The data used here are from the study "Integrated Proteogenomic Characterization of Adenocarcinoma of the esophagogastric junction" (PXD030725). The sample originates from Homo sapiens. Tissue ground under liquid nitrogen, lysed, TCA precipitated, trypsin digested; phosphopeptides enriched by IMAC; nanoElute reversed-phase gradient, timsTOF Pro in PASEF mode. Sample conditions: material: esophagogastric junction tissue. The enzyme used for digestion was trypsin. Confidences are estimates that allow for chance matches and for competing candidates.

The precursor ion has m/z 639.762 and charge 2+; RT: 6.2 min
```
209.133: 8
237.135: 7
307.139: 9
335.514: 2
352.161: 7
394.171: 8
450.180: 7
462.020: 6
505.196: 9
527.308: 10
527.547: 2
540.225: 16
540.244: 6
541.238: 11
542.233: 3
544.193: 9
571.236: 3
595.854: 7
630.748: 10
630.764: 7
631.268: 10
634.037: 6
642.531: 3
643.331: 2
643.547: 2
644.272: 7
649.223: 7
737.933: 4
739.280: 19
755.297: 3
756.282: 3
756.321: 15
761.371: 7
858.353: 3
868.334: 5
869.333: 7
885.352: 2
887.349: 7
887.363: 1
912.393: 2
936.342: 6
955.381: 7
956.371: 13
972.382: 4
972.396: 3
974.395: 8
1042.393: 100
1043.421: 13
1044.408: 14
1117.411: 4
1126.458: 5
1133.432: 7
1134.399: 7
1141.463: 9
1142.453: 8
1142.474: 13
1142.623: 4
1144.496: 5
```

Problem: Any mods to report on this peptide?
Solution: Reportable modification: yes; carbamidomethylation on C10.

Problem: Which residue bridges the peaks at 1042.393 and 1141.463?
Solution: Taking the difference yields 99.070, in agreement with valine (V), residue mass 99.068.

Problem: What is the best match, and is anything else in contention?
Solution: HVSSETDESC[+57.0215]K [99%]

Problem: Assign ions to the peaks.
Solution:
- b2, 237.135
- y2, 307.139
- y3, 394.171
- b5, 540.244
- y10^2, 571.236
- precursor-H2O^2, 630.764
- precursor-H2O^2+i, 631.268
- y6, 739.280
- b7, 756.321
- y7, 868.334
- b8, 885.352
- y8, 955.381
- b9, 972.396
- y9, 1042.393
- y10, 1141.463

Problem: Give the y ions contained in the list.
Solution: y2, y3, y6, y7, y8, y9 and y10.